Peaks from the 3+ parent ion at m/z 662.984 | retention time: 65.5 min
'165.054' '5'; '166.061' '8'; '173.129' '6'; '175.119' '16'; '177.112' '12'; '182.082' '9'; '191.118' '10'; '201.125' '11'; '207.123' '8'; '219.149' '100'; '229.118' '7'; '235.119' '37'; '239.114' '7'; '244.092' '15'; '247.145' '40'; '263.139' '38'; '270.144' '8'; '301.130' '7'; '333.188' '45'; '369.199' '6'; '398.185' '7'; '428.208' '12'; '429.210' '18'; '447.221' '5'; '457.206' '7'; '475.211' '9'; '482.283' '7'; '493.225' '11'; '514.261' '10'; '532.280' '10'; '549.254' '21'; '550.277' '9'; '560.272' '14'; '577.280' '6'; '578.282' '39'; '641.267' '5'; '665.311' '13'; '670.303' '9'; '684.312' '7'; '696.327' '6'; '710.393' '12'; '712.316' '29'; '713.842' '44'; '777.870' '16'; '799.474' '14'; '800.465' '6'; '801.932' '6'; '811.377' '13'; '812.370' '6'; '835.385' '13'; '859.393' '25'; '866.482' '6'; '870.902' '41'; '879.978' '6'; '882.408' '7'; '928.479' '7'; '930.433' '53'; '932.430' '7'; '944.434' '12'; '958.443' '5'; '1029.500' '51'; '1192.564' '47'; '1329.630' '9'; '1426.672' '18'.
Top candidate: VFADGAPHYVAFYTN[Deamidated]GTR (confidence 98%)
Matched intensity: 62%
Bond coverage: 12 of 17
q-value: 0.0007
Order not shown by the fragments: G5-A6, F12-N15, G16-T17
What each peak is: a2 = 219.149 | y8 = 930.433 | y9 = 1029.500 | y10 = 1192.564 | y3 = 333.188 | y12(2+) = 713.842 | y16(2+) = 870.902 | b2 = 247.145 | int YV = 263.139 | int PH = 235.119 | y7 = 859.393 | y12 = 1426.672 | y1 = 175.119 | y14(2+) = 777.870 | int ADG = 244.092 | y15(2+) = 835.385 | y11(2+) = 665.311 | y17(2+) = 944.434 | y11 = 1329.630 | int PH-28 = 207.123 | y8-17(2+) = 457.206 | int HY = 301.130 | int PHY = 398.185 | b9 = 958.443

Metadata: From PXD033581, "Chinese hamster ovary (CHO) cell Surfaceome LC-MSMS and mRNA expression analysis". Material from Cricetulus griseus was analysed. The sample: strain: CHO cells; material: cells; extract: cell surface capture N-glycopeptides (biotin hydrazide, streptavidin, PNGaseF release). The protease here was trypsin. MS used: Q Exactive HF-X.